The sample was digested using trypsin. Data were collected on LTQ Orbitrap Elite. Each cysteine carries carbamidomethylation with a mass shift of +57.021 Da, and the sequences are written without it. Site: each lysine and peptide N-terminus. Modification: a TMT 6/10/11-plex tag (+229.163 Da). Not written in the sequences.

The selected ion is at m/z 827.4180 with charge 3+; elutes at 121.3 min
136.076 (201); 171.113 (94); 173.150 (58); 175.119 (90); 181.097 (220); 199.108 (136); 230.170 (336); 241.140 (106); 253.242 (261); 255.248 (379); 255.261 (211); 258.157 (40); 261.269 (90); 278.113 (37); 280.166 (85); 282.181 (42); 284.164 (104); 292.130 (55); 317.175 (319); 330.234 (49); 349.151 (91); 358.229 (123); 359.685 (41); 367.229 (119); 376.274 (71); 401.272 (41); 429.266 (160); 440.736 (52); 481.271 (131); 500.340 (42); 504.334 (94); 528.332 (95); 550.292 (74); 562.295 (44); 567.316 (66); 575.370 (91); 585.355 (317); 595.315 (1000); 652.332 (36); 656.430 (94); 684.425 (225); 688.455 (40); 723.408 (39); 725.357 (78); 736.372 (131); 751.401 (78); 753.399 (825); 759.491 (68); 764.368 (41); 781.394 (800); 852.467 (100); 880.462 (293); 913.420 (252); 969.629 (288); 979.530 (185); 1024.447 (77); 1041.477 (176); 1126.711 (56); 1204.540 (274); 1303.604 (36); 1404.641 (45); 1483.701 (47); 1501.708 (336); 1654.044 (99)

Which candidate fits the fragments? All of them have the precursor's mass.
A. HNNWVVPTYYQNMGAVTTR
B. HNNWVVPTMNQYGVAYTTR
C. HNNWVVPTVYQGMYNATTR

Answer: C (HNNWVVPTVYQGMYNATTR).

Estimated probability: 99%
Peak labels: 175.119: y1+; 562.295: y5+; 725.357: y6+; 913.420: y8+; 1041.477: y9+; 1204.540: y10+; 1303.604: y11+; 1501.708: y13+; 367.229: b1+; 481.271: b2+; 241.140: b2++; 595.315: b3+; 781.394: b4+; 880.462: b5+; 440.736: b5++; 979.530: b6+; 258.157: y2-H2O+; 1024.447: y9-NH3+; 1483.701: y13-H2O+; 764.368: b4-NH3+; 567.316: a3+; 753.399: a4+; 852.467: a5+; 171.113: int(PT-CO); 181.097: int(PT-H2O); 199.108: int(PT); 278.113: int(YN); 292.130: int(YQ); 349.151: int(YQG); 136.076: immonium Y; 230.170: tag ion
Likely interfering peptide: QAVGVPLALAQK (2+), giving 376.274: y1+; 429.266: b2+; 504.334: y2+; 528.332: b3+; 575.370: y3+; 585.355: b4+; 684.425: b5+; 688.455: y4+; 759.491: y5+; 969.629: y7+